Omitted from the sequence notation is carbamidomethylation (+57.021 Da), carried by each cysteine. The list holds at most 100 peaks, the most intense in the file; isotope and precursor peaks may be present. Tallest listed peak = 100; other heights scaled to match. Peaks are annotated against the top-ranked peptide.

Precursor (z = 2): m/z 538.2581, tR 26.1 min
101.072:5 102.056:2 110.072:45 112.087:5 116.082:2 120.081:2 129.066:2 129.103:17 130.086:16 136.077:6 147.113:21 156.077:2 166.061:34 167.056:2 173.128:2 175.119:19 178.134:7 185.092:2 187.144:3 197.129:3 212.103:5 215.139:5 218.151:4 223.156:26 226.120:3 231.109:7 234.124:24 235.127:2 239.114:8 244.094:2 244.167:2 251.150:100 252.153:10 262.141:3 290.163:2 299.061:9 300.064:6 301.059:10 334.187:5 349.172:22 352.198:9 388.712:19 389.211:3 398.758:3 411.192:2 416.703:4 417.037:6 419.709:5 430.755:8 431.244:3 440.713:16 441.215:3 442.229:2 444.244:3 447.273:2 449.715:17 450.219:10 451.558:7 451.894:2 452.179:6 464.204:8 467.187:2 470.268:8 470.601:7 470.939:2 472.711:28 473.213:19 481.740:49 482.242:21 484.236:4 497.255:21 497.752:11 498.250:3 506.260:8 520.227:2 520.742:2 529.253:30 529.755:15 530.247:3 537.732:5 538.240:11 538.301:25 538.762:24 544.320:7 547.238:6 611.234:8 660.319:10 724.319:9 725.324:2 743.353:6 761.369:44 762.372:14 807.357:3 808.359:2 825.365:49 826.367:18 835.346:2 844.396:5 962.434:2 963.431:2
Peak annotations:
m/z 251.150: b2
m/z 825.365: y7
m/z 110.072: H immonium
m/z 761.369: y7-CH4SO
m/z 529.253: p-H2O++
m/z 472.711: y8-H2O++
m/z 223.156: a2
m/z 349.172: y3
m/z 147.113: y1
m/z 473.213: y8-H2O++ isotope
m/z 826.367: y7 isotope
m/z 129.103: y1-H2O
m/z 130.086: y1-NH3
m/z 529.755: p-H2O++ isotope
m/z 762.372: y7-CH4SO isotope
m/z 660.319: y6-CH4SO
m/z 252.153: b2 isotope
m/z 352.198: b3
m/z 724.319: y6
m/z 506.260: p-CH4SO++
m/z 464.204: y4
m/z 239.114: int HT
m/z 611.234: y5
m/z 547.238: y5-CH4SO
m/z 215.139: int TI
m/z 334.187: b3-H2O
m/z 262.141: y2
m/z 187.144: int TI-CO
m/z 197.129: int TI-H2O
m/z 807.357: y7-H2O
m/z 725.324: y6 isotope
m/z 962.434: y8
m/z 447.273: b4-H2O
m/z 963.431: y8 isotope
m/z 808.359: y7-H2O isotope
Interpretation: LHTIM[Oxidation]DSDK (confidence 99%)
PTMs: oxidation on M5
Theoretical neutral mass: 1074.5016 Da
Precursor mass error: +0.1 ppm
Explained intensity: 53%
Protein match: ATP-binding cassette sub-family C member 2 (ABCC2, Q92887)
Species: Homo sapiens
Neutral mass: 1074.502 Da
Order not fixed by the main ion series: none

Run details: The analysed material came from Homo sapiens. Experimental condition: method: Q Exactive, LC-MS/MS. The digestion used trypsin. Fragmentation technique: HCD.